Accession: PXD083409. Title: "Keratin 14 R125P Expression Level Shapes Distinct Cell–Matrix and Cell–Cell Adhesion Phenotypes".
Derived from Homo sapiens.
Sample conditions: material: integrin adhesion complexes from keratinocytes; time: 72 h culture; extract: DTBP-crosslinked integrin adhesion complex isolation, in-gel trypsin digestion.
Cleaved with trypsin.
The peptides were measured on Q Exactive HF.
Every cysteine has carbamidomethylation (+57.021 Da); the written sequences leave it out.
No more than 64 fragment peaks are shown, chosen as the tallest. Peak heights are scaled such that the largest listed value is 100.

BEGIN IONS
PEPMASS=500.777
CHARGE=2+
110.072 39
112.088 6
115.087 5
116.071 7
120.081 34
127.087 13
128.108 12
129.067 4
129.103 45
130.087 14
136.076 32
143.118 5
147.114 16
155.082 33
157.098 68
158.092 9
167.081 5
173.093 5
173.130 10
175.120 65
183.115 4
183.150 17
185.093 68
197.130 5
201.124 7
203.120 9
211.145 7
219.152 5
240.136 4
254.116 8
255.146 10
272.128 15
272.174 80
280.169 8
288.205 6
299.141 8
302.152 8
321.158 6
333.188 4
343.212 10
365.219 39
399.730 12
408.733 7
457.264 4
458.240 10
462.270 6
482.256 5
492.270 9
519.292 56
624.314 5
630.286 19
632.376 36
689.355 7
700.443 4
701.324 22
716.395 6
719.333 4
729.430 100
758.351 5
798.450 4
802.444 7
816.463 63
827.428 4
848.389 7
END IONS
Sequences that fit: {"SPSPLGTSVR": "99%"}
Mods: none | Calculated mass: 999.5349 Da | Protein's organism: Homo sapiens | Precursor neutral mass: 999.539 Da | Residues the ladder does not order: T7-V9
Assigned peaks: y7+ = 729.43, b2+ = 185.09, a2+ = 157.10, y1+ = 175.12, y8+ = 816.46, y5+ = 519.29, y7++ = 365.22, y6+ = 632.38, internal-PL-CO = 183.15, b3+ = 272.13, y8-H2O++ = 399.73, y3-H2O+ = 343.21, y1-NH3+ = 158.09, b3-H2O+ = 254.12, internal-PL = 211.15, y8++ = 408.73, y4+ = 462.27, immonium R-NH3 = 112.09, b2-H2O+ = 167.08, y9++ = 457.26, y8-H2O+ = 798.45